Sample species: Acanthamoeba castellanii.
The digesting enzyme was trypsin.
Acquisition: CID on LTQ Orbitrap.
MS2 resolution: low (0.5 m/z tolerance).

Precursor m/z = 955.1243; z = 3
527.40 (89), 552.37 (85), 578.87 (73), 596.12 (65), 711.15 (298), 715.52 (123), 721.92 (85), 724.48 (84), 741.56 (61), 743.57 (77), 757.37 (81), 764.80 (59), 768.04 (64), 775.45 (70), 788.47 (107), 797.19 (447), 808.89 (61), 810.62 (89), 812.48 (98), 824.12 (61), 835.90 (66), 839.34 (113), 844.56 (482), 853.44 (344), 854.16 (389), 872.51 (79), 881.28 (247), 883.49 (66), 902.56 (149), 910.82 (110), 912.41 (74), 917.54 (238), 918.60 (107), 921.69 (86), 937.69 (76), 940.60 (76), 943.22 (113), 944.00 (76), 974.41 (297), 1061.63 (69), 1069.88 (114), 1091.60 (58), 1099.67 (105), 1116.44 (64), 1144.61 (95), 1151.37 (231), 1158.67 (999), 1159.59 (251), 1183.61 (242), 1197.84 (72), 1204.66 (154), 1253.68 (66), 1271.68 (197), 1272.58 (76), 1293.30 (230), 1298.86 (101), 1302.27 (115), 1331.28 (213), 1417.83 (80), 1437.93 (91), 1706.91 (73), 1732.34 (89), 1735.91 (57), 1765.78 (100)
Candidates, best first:
1. SRPTQELTWGSEGYLPGSPGEASLTGW (fairly confident)
Monoisotopic mass: 2862.3461 Da
Intensity explained: 46%
Backbone bonds with an ion: 9 of 26
Measured neutral mass: 2862.351 Da
Residues the ladder does not order: S1-L7, T8-W9, S11-G13, G17-S18, P19-A22, S23-W27
Annotated peaks: 1158.67 = y_12; 844.56 = b_15-H2O^2; 797.19 = b_14^2; 853.44 = b_15^2; 974.41 = b_18^2; 1159.59 = y_12 iso1; 917.54 = y_9; 1151.37 = b_22^2; 1271.68 = y_13; 715.52 = b_13^2; 918.60 = y_9 iso1; 1099.67 = b_9; 812.48 = b_7; 921.69 = b_17-H2O^2; 552.37 = b_5-H2O; 1272.58 = y_13 iso1; 578.87 = b_10^2; 1061.63 = y_11